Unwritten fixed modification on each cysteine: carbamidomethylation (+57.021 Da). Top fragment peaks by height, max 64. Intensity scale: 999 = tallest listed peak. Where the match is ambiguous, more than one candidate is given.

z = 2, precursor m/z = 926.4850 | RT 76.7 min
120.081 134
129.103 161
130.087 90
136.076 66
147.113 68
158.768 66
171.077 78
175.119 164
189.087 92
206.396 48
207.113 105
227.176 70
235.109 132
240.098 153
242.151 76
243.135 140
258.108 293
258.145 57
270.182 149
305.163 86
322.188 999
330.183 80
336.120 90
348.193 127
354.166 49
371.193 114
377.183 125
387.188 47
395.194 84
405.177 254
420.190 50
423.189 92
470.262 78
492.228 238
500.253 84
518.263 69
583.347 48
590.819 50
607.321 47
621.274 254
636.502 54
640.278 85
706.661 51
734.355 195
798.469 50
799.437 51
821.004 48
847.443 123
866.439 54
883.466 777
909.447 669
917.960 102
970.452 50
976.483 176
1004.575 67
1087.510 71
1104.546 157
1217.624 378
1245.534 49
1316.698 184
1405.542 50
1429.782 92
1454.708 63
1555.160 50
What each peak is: y1 +K at 147.113, y4 +SEE at 492.228, y5 +E at 621.274, y6 +L at 734.355, y7 +I at 847.443, y8 +E at 976.483, y9 +Q at 1104.546, y10 +L at 1217.624, y11 +V at 1316.698, y12 +L at 1429.782, b2 +ST at 189.087, b4 +SF at 423.189, y1-H2O at 129.103, y1-NH3 at 130.087, y2-H2O at 258.145, y3-H2O at 387.188, y9-NH3 at 1087.510, b2-H2O at 171.077, b3-H2O at 258.108, b4-H2O at 405.177, b5-H2O at 518.263, a4 at 395.194, internal-SFL-H2O at 330.183, internal-SFL at 348.193, internal-LQE at 371.193, internal-VLQE at 470.262, imm(F) at 120.081
Match: STSFLVLQEILESEEK
Confidence: high
Mods: none
Source protein: PDZ and LIM domain protein 1 (PDLIM1, O00151)
Neutral mass: 1850.955 Da

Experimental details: This one is from Homo sapiens. The sample: clinical group: histologically normal; time: adult; material: esophagus; extract: basic reversed-phase peptide fractionation; method: basic reversed-phase fractionation, LTQ Orbitrap Elite; fraction: 16. Fragmentation by HCD.